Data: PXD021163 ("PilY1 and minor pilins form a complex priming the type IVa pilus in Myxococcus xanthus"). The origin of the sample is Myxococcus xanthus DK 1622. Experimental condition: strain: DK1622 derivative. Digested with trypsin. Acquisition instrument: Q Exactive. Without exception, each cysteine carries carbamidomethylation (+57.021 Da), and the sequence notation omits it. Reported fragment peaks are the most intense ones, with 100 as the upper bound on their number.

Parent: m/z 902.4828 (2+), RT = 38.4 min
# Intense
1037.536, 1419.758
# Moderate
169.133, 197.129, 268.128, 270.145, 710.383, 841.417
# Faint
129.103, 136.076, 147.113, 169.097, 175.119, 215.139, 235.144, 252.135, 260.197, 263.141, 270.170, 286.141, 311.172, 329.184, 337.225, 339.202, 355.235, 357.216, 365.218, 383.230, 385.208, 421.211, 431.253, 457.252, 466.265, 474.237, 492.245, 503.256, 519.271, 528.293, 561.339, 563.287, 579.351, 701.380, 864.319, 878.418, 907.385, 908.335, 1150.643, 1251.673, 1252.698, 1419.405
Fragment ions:
175.119: y1 +R
457.252: y4 +PAN
528.293: y5 +A
841.417: y8 +PSE
1037.536: y10 +PV
519.271: y10²⁺
1251.673: y12 +TL
1419.758: y14 +PA
710.383: y14²⁺
286.141: b3 +STP
385.208: b4 +V
701.380: y14-H2O²⁺
268.128: b3-H2O
357.216: a4
169.097: internal-PA
169.133: internal-PV-CO
197.129: internal-PV
215.139: internal-TL
252.135: internal-PAT-H2O
270.145: internal-PAT
365.218: internal-PVPA
383.230: internal-PATL
466.265: internal-PVPAT
579.351: internal-PVPATL
Leading candidate: STPVPATLPVPSEAPANR (99%)
Mods: none
Matched intensity: 79%
Bond coverage: 8 of 17
Protein match: Glycerol 3-phosphate permease (glp, Q1D8Z1)
Protein positions: 465-482
Protein's organism: Myxococcus xanthus
Neutral mass: 1802.951 Da
Order taken from the database: S1-P3, P5-A6, T7-L8, P9-V10, P11-E13, P15-N17